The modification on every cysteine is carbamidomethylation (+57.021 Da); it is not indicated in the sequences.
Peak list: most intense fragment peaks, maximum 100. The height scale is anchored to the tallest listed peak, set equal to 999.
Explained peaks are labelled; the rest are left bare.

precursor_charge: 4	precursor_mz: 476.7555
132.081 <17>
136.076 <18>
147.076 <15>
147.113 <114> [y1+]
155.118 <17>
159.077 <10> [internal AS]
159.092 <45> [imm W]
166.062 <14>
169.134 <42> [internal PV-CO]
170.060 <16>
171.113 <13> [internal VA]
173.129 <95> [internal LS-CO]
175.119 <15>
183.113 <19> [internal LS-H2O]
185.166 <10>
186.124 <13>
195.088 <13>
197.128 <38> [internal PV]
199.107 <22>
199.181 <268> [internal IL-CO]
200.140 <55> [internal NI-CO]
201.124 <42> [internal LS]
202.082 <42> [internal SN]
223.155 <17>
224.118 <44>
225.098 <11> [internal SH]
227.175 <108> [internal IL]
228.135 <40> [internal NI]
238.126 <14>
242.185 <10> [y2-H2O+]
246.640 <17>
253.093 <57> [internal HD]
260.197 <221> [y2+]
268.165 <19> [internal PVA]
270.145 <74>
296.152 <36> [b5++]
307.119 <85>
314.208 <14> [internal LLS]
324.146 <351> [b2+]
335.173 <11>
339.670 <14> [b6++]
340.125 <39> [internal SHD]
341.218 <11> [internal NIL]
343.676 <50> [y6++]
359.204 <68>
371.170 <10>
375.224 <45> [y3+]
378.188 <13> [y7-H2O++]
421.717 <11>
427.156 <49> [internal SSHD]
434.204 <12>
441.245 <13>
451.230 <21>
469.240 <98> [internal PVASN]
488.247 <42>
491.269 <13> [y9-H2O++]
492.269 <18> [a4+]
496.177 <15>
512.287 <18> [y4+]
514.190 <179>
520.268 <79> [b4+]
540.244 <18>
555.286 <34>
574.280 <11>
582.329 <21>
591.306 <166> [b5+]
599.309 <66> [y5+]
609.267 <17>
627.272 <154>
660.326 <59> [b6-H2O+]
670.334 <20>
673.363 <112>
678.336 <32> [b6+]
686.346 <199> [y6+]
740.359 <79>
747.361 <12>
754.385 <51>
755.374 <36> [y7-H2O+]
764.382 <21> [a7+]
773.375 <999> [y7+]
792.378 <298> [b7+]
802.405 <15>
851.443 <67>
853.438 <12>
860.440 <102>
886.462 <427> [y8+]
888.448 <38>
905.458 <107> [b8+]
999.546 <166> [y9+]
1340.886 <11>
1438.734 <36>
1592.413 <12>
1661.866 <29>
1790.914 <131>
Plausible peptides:
* WHPVASNILLSSSHDLK | 0.99
Mods: none | Formula: C86H134N24O25 | Calculated mass: 1902.9952 Da | Protein: Coronin (NEMVEDRAFT_v1g12130, A7SAI2) | Species: Nematostella vectensis | Neutral mass: 1902.993 Da | Order taken from the database: W1-H2, P3-V4

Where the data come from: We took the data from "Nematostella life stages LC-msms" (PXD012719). The sample material stems from Nematostella vectensis. Proteins were subjected to digestion with trypsin. The measurements were made on Q Exactive. These are deconvoluted peaks, so an ion of higher charge, the precursor included, can appear at its 1+ m/z.